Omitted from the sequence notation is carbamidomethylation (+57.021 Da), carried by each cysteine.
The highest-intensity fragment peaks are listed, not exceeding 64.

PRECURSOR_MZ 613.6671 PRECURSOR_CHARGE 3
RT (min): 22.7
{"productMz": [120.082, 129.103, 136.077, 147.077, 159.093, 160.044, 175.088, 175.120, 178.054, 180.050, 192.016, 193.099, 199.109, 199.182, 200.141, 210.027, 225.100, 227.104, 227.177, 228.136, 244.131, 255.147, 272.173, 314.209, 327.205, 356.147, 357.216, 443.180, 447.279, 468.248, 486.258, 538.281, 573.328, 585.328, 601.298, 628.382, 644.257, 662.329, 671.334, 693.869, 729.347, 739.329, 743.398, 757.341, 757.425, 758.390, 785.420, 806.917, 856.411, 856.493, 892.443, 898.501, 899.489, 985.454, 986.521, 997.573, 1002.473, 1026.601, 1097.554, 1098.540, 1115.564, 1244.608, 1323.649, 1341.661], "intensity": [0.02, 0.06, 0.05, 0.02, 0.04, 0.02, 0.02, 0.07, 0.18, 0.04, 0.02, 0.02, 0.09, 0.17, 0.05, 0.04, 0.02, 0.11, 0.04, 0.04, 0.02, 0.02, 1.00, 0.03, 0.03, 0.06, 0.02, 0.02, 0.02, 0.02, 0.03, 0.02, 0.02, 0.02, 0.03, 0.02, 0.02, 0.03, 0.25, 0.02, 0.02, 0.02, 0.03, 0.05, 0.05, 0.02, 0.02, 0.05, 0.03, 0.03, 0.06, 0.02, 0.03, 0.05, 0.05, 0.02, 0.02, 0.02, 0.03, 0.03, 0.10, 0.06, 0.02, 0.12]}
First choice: LIPEESGSGLVEIKDPR (almost certain, 99%)
Modified residues: none
Elemental formula: C80H135N21O28
Calculated mass: 1837.9785 Da
Error: +0.5 ppm
Explained intensity: 44%
Backbone bonds with an ion: 9 of 16
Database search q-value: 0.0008
From protein: peptidoglycan lytic exotransglycosylase (MltA, Q1Q7F3)
Protein positions: 33-49
Species: Kuenenia stuttgartiensis
Measured neutral mass: 1837.979 Da
Termini: one end was not made by the enzyme
Order not shown by the fragments: E5-S8, G9-L10, I13-D15
Fragment assignments:
y1 +R 175.12
y2 +P 272.17
y5 +IKD 628.38
y6 +E 757.43
y7 +V 856.49
y9 +GL 1026.60
y13++ 693.87
y14++ +E 758.39
y15++ +P 806.92
y15+++ 538.28
b2 +LI 227.18
y2-NH3 255.15
a2 199.18
internal-PEE 356.15
internal-IKD 357.22
internal-PEES 443.18
internal-EIKD 486.26

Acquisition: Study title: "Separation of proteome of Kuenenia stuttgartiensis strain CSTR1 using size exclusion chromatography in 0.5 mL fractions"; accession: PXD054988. The analysed material came from Candidatus Kuenenia stuttgartensis. Sample conditions: run type: fraction series; strain: CSTR1; material: cell extract; extract: size exclusion fraction F3 (0.5 mL); fraction: F3. Peptides were generated by digestion with trypsin. Acquired on Orbitrap Fusion with HCD.